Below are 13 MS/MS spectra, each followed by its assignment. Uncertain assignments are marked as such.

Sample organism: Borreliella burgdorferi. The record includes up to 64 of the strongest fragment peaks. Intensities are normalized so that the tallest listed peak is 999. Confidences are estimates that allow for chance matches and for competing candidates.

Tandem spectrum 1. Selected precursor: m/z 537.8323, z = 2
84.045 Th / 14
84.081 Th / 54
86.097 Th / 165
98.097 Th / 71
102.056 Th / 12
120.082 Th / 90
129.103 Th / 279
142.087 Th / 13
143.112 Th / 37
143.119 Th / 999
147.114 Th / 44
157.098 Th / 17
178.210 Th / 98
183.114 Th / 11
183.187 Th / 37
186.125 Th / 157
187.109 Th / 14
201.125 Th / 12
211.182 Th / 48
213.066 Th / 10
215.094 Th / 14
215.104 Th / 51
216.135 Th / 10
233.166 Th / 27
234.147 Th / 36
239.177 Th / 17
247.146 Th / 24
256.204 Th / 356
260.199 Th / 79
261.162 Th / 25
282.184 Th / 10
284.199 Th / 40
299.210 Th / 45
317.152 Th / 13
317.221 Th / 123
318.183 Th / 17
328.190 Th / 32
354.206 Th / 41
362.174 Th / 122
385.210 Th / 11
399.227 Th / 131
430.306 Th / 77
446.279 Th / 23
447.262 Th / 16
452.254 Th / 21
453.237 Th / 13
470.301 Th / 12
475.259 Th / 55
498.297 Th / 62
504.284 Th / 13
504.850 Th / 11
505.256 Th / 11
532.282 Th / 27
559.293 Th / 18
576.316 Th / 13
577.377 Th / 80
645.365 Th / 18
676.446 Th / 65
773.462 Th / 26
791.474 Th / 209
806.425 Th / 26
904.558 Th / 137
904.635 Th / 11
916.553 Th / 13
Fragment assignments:
ion	m/z
y1 +K	147.11
y2 +L	260.20
y4 +GL	430.31
y7 +FDV	791.47
y8 +L	904.56
b2 +[+42.0106]-KL	284.20
b5 +FDV	645.37
y1-H2O	129.10
y7-H2O	773.46
a1	143.12
a2	256.20
VG internal	157.10
DV-CO internal	187.11
DV internal	215.10
LF-CO internal	233.17
LF internal	261.16
FDV internal	362.17
DVGL internal	385.21
LFDV internal	475.26
imm(K-NH3)	84.08
imm(L/I)	86.10
imm(F)	120.08
Leading candidate: [+42.0106]-KLFDVGLLK (fair); alternatively [+42.0106]-KLDFVGLLK (speculative)
These differ by one swap of neighbours.

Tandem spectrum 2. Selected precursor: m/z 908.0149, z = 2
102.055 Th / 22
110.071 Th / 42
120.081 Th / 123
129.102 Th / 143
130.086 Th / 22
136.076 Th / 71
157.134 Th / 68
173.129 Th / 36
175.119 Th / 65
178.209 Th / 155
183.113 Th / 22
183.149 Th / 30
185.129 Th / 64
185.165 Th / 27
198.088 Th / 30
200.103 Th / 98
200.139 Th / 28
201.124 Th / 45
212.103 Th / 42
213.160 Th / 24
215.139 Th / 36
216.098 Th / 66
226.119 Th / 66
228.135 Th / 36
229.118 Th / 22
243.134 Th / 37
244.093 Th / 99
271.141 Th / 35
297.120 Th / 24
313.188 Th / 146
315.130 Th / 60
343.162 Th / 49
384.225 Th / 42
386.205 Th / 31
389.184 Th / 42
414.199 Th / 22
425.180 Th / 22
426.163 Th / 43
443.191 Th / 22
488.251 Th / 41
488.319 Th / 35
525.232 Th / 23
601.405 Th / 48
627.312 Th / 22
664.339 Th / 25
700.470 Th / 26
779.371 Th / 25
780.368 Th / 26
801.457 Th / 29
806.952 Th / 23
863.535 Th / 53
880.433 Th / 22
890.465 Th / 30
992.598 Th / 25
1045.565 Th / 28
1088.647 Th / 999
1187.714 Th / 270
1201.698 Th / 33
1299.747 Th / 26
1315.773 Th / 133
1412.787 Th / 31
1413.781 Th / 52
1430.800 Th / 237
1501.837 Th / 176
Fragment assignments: no assignments
Leading candidate: no confident match

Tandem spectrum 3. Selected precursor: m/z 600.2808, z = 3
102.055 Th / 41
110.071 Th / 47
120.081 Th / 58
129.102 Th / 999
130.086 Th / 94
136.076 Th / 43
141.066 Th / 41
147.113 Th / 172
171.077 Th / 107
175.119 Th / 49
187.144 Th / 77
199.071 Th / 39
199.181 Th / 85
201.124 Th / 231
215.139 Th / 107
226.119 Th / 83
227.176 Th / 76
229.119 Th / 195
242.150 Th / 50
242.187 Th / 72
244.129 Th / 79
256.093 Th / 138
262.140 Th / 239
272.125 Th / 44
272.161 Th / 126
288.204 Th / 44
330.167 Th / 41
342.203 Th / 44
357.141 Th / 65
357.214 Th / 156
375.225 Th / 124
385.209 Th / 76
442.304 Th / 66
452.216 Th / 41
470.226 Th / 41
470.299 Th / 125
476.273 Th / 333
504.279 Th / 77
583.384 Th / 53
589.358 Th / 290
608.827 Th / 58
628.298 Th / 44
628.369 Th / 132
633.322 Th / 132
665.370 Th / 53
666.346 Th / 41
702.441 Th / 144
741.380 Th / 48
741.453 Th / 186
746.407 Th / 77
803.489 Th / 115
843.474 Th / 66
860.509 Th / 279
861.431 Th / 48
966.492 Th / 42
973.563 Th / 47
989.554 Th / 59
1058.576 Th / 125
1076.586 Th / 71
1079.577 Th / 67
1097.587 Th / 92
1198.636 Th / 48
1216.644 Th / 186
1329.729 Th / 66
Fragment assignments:
ion	m/z
y1 +K	147.11
y2 +D	262.14
y3 +L	375.23
y4 +T	476.27
y5 +L	589.36
y6 +I	702.44
b3 +[+42.0106]-KVS	357.21
y1-H2O	129.10
y1-NH3	130.09
y2-H2O	244.13
a2	242.19
TLD internal	330.17
imm(Y)	136.08
Leading candidate: [+42.0106]-KVSKSS[+79.9663]DY[+79.9663]ILTLDK (speculative); alternatively [+42.0106]-KVSKS[+79.9663]S[+79.9663]DYILTLDK (speculative); alternatively [+42.0106]-KVSKS[+79.9663]SDY[+79.9663]ILTLDK (speculative)
Localization is not certain.

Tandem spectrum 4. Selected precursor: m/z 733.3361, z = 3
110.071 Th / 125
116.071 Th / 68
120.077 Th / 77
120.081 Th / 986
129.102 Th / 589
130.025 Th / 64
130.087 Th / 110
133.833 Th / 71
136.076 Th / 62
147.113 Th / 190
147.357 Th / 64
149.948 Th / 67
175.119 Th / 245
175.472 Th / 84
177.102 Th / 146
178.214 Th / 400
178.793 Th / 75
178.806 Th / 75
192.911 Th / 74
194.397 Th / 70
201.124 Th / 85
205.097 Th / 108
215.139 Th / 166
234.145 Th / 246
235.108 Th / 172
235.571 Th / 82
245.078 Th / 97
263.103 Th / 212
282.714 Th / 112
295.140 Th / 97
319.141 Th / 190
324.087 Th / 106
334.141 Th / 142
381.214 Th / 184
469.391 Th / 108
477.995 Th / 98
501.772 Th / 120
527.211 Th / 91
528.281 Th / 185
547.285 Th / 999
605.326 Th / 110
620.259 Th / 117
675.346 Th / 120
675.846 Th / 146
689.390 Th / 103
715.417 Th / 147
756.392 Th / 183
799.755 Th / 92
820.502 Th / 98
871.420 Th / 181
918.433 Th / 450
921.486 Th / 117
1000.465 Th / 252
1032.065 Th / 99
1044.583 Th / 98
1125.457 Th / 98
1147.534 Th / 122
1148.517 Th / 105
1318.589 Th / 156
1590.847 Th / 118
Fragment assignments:
ion	m/z
y1 +K	147.11
y2 +S	234.15
y3 +F	381.21
y4 +F	528.28
y6 +LD	756.39
y7 +D	871.42
y8 +E	1000.47
y9 +F	1147.53
y11 +GN	1318.59
y1-H2O	129.10
y1-NH3	130.09
FGN internal	319.14
imm(F)	120.08
Leading candidate: [+42.0106]-E[-18.0106]FSSTRFGNFEDLDFFSK at M+1 (firm)

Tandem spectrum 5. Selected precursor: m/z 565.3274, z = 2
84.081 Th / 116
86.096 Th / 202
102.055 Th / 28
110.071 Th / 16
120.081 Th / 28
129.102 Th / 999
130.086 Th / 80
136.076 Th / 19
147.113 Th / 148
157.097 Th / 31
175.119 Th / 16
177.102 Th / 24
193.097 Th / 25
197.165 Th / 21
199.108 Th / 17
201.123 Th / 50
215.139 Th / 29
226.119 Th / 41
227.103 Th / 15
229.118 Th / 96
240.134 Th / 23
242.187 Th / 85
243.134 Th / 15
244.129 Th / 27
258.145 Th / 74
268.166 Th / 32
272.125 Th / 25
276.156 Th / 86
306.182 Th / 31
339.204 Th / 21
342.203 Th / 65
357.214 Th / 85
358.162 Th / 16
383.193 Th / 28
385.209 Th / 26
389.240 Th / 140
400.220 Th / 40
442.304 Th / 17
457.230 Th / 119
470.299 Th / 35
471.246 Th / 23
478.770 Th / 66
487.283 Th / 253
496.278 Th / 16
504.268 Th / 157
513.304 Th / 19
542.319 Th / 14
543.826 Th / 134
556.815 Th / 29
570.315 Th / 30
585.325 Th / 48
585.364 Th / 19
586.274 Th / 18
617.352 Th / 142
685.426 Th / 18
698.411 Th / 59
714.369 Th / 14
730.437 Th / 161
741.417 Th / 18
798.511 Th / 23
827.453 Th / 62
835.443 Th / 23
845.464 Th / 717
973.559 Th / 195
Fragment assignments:
ion	m/z
y1 +K	147.11
y2 +E	276.16
y3 +L	389.24
y4 +D	504.27
y5 +I	617.35
y6 +I	730.44
y7 +D	845.46
y8 +K	973.56
y8++	487.28
y1-H2O	129.10
y1-NH3	130.09
y2-H2O	258.15
y7-H2O	827.45
y8-NH3++	478.77
DI-CO internal	201.12
LE-CO internal	215.14
DI internal	229.12
LE internal	243.13
KD internal	244.13
DII internal	342.20
KDI internal	357.21
DLE internal	358.16
DIID internal	457.23
KDII internal	470.30
IDLE internal	471.25
imm(K-NH3)	84.08
imm(L/I)	86.10
imm(E)	102.06
Leading candidate: [+42.0106]-IKDIIDLEK at M+1 (good)

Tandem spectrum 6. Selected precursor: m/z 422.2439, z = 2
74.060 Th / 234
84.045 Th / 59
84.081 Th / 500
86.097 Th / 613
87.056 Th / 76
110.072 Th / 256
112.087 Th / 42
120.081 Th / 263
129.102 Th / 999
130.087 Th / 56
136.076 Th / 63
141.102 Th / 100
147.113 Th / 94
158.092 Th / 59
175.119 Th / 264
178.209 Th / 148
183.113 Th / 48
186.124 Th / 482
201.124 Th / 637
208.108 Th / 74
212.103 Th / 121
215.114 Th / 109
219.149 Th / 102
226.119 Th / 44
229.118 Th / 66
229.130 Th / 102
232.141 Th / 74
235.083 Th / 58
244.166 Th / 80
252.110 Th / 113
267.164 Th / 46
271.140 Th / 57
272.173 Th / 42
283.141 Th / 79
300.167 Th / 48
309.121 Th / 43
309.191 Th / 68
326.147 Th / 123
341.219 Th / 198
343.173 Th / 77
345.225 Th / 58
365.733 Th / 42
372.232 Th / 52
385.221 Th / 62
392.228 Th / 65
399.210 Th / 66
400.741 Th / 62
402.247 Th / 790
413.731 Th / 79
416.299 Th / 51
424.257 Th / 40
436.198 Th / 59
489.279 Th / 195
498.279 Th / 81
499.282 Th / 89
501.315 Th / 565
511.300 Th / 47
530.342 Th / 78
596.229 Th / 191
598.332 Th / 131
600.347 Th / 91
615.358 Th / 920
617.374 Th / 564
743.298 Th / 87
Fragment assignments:
ion	m/z
y1 +R	175.12
y2 +G	232.14
y3 +L	345.23
y4 +G	402.25
y5 +V	501.32
y6 +N	615.36
y7++ +K	372.23
y1-NH3	158.09
y2-NH3	215.11
y4-NH3	385.22
y6-NH3	598.33
NVG internal	271.14
imm(K-NH3)	84.08
imm(L/I)	86.10
imm(N)	87.06
imm(R-NH3)	112.09
Leading candidate: [+42.0106]-GKNVGLGR at M+1 (good)

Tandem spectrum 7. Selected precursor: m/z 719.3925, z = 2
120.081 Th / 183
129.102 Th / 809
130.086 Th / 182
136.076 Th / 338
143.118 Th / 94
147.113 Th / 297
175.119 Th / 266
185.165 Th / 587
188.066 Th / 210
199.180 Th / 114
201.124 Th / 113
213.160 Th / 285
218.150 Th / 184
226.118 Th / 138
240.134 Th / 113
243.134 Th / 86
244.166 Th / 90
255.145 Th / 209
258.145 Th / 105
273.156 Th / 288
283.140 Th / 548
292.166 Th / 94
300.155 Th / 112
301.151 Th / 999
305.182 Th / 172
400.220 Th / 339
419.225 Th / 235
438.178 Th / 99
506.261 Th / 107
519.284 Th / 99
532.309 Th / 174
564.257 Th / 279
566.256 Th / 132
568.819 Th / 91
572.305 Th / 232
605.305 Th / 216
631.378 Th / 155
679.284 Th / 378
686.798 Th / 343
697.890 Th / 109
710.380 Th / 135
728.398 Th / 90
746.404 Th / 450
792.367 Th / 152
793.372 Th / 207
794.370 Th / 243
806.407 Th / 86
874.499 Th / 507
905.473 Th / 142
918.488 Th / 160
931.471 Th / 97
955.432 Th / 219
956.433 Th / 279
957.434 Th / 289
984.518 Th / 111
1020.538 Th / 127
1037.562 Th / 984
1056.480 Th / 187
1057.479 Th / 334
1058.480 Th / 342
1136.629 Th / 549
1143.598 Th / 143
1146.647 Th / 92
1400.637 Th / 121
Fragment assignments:
ion	m/z
y1 +K	147.11
y2 +A	218.15
y3 +S	305.18
y4 +N	419.23
y5 +I	532.31
y6 +V	631.38
y7 +D	746.40
y8 +K	874.50
y9 +Y	1037.56
y9++	519.28
y10 +V	1136.63
y10++	568.82
b3 +[+42.0106]-GSI	300.16
y1-H2O	129.10
y1-NH3	130.09
y2-NH3	201.12
y7-H2O	728.40
y9-NH3	1020.54
VYKD internal	506.26
imm(Y)	136.08
Leading candidate: [+42.0106]-GSIVYKDVINSAK at M+2 (firm)

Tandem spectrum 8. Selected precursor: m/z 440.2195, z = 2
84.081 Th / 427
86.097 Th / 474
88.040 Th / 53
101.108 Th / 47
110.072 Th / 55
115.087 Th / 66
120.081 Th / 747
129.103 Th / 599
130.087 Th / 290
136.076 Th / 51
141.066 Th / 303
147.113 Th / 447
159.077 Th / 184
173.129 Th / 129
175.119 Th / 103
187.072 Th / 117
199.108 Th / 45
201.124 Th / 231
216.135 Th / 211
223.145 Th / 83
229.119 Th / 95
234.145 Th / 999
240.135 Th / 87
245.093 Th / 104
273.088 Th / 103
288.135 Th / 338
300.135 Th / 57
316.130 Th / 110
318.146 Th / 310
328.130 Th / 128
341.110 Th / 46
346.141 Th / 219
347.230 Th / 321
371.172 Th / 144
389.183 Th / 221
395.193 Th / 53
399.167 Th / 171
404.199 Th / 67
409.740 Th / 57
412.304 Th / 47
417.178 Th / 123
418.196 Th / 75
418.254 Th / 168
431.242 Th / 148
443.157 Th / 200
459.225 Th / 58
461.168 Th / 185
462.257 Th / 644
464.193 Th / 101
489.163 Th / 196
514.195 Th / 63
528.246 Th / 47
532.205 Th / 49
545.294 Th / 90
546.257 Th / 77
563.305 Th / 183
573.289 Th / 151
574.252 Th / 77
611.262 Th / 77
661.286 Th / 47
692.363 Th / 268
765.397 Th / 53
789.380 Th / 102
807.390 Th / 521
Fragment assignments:
ion	m/z
y1 +K	147.11
y2 +S	234.15
y3 +L	347.23
y4 +D	462.26
y6 +VM	692.36
b2 +[+42.0106]-SG	187.07
b4 +VM	417.18
b5 +D	532.21
y1-H2O	129.10
y1-NH3	130.09
y2-H2O	216.14
b4-H2O	399.17
b5-H2O	514.20
a2	159.08
a4	389.18
GVM internal	288.14
VMD internal	346.14
VMDL internal	459.23
imm(K-NH3)	84.08
imm(L/I)	86.10
imm(D)	88.04
imm(K)	101.11
Leading candidate: [+42.0106]-SGVMDLSK at M+1 (firm)

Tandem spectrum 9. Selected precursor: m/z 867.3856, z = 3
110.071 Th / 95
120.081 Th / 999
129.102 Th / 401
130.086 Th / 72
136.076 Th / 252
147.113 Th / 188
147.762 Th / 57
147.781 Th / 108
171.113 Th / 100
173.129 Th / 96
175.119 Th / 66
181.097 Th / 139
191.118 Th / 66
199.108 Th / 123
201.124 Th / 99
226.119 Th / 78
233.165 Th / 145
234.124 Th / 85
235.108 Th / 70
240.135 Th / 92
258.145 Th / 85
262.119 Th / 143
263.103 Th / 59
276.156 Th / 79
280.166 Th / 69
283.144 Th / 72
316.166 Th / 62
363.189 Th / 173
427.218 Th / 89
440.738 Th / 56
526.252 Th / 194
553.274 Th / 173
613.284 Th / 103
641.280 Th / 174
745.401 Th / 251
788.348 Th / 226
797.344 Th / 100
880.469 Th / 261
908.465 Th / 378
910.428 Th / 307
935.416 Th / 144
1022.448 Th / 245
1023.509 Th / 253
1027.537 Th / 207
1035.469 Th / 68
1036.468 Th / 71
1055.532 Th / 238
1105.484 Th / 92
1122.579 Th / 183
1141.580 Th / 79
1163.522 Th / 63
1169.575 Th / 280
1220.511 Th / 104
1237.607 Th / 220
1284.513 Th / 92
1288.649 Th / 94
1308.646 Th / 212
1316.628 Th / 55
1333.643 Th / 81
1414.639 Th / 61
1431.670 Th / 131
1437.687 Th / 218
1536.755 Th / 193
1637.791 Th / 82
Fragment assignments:
ion	m/z
y1 +K	147.11
y2 +E	276.16
y3 +S	363.19
y4 +Y	526.25
y5 +D	641.28
y6 +F	788.35
y7 +F	935.42
y8 +S	1022.45
y10 +DM[+15.9949]	1284.51
b6	745.40
b7 +Y	908.47
b8 +F	1055.53
b9 +N	1169.58
b11 +FD	1431.67
y1-H2O	129.10
y1-NH3	130.09
y2-H2O	258.15
y9-CH4SO	1105.48
y10-CH4SO	1220.51
b11-NH3	1414.64
a2	233.17
a7	880.47
a8	1027.54
a9	1141.58
FN-CO internal	234.12
SF internal	235.11
FN internal	262.12
FD internal	263.10
imm(F)	120.08
imm(Y)	136.08
Leading candidate: FIDRVNYFNFDM[+15.9949]SFFDYSEK (firm)

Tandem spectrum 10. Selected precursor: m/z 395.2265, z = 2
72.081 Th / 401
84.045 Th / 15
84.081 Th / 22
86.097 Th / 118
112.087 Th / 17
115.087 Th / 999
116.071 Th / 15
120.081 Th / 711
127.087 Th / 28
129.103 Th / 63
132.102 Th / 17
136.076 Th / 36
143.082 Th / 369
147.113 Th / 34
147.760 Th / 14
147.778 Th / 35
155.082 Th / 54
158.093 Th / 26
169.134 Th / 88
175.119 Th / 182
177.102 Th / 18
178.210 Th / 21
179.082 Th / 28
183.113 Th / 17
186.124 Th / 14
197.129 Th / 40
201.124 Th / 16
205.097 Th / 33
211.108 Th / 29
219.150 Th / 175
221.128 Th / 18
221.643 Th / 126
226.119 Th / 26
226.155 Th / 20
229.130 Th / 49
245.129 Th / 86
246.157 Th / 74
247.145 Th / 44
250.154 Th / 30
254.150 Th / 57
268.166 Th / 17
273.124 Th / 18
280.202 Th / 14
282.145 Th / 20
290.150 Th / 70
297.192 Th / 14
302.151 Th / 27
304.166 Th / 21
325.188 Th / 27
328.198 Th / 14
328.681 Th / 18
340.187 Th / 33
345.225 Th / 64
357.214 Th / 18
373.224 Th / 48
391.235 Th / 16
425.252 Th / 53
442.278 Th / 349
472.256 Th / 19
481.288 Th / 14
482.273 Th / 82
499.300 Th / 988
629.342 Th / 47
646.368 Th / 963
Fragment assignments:
ion	m/z
y1 +R	175.12
y2 +A	246.16
y3 +V	345.23
y4 +P	442.28
y4++	221.64
y5 +G	499.30
y5++	250.15
y6 +F	646.37
y1-NH3	158.09
y2-NH3	229.13
y3-NH3	328.20
y4-NH3	425.25
y5-NH3	482.27
y6-NH3	629.34
GP-CO internal	127.09
GP internal	155.08
PV-CO internal	169.13
FG-CO internal	177.10
PV internal	197.13
FG internal	205.10
GPV internal	254.15
PVA internal	268.17
FGP internal	302.15
GPVA internal	325.19
imm(V)	72.08
imm(R-NH3)	112.09
imm(F)	120.08
Leading candidate: [+42.0106]-VFGPVAR at M+2 (good)

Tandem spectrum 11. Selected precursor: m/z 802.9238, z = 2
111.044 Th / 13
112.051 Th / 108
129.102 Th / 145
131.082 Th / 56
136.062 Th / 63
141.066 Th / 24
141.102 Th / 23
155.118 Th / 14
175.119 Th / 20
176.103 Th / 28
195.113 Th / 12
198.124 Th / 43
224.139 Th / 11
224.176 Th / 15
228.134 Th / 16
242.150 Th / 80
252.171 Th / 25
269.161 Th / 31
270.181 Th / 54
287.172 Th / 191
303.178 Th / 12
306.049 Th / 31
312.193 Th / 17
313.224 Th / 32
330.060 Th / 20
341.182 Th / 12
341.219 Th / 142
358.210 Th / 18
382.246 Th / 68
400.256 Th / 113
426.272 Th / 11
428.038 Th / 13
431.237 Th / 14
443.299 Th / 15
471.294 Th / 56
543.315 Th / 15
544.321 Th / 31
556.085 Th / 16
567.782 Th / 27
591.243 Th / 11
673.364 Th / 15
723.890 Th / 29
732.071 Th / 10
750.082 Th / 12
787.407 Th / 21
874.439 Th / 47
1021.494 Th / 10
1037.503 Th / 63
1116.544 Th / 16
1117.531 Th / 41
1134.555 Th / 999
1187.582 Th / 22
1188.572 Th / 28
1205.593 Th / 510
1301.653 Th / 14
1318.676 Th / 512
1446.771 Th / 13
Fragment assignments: no assignments
Leading candidate: no peptide assigned

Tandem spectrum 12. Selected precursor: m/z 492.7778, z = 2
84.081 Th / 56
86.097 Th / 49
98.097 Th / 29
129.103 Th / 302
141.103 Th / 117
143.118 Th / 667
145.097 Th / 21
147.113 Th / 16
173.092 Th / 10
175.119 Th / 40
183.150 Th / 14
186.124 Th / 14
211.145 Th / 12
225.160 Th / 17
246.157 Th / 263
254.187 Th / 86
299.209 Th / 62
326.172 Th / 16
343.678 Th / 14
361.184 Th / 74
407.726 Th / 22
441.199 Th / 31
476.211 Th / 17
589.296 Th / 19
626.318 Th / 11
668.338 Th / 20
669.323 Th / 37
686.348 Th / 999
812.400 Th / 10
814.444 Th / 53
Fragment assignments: no assignments
Leading candidate: unknown

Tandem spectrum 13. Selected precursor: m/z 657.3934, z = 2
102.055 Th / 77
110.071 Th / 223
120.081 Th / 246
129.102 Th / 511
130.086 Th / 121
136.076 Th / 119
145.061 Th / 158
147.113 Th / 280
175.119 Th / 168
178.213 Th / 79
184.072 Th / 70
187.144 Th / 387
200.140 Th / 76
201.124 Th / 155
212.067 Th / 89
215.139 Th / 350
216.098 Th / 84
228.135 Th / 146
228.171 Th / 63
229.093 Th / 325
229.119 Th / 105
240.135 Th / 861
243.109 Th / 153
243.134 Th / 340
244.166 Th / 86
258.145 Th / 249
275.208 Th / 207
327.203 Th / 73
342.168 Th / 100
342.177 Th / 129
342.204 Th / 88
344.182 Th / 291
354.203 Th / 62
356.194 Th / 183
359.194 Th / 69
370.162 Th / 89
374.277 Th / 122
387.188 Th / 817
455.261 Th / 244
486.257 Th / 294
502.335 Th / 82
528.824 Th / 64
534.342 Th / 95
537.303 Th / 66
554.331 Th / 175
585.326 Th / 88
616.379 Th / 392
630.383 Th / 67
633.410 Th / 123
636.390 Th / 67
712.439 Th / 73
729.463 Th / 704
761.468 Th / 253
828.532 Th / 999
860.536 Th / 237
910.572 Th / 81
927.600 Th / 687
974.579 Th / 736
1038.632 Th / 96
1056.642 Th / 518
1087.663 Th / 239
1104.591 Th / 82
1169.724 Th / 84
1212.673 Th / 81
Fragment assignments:
ion	m/z
y1 +K	147.11
y2 +K	275.21
y3 +V	374.28
y4 +Q	502.34
y5 +N	616.38
y6 +L	729.46
y7 +V	828.53
y8 +V	927.60
y9 +E	1056.64
y9++	528.82
y10 +L	1169.72
y1-H2O	129.10
y1-NH3	130.09
y6-NH3	712.44
y8-NH3	910.57
y9-H2O	1038.63
VLN internal	327.20
NQV internal	342.18
LEV internal	342.20
LNQ internal	356.19
VLNQ internal	455.26
imm(E)	102.06
Leading candidate: [+42.0106]-TLEVVLNQVKK at M+1 (good)